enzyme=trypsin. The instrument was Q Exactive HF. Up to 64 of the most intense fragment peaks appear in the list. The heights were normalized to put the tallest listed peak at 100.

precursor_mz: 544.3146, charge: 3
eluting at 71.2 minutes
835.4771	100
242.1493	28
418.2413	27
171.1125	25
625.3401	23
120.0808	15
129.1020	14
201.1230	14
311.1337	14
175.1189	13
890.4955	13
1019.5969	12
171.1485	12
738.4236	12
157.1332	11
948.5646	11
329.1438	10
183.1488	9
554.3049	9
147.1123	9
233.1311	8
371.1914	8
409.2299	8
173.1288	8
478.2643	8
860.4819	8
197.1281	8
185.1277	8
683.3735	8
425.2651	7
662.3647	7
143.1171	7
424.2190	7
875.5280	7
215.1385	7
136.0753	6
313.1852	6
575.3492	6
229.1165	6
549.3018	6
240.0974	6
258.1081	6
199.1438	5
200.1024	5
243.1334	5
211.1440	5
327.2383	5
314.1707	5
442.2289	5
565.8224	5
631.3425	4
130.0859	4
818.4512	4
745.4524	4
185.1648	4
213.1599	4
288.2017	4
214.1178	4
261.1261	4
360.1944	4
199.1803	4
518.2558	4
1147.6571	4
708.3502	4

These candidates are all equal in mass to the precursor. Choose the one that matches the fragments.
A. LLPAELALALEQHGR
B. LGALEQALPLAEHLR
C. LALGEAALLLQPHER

LGALEQALPLAEHLR (B).

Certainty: high, 99%
Annotation: y7 = 835.4771, b3 = 242.1493, y7 2+ = 418.2413, b2 = 171.1125, y5 = 625.3401, int(EQA-H2O) = 311.1337, y1 = 175.1189, y9 = 1019.5969, y6 = 738.4236, int(AL-CO) = 157.1332, y8 = 948.5646, int(EQA) = 329.1438, int(LP-CO) = 183.1488, y4 = 554.3049, int(LEQ) = 371.1914, int(AL) = 185.1277, b7 = 683.3735, y3 = 425.2651, a2 = 143.1171, int(LE-CO) = 215.1385, int(QAL) = 313.1852, int(EQ-H2O) = 240.0974, int(EQ) = 258.1081, int(QA) = 200.1024, int(LE) = 243.1334, int(LP) = 211.1440, int(ALE) = 314.1707, int(ALEQ) = 442.2289, y10-NH3 2+ = 565.8224, y7-NH3 = 818.4512, y2 = 288.2017, y10 = 1147.6571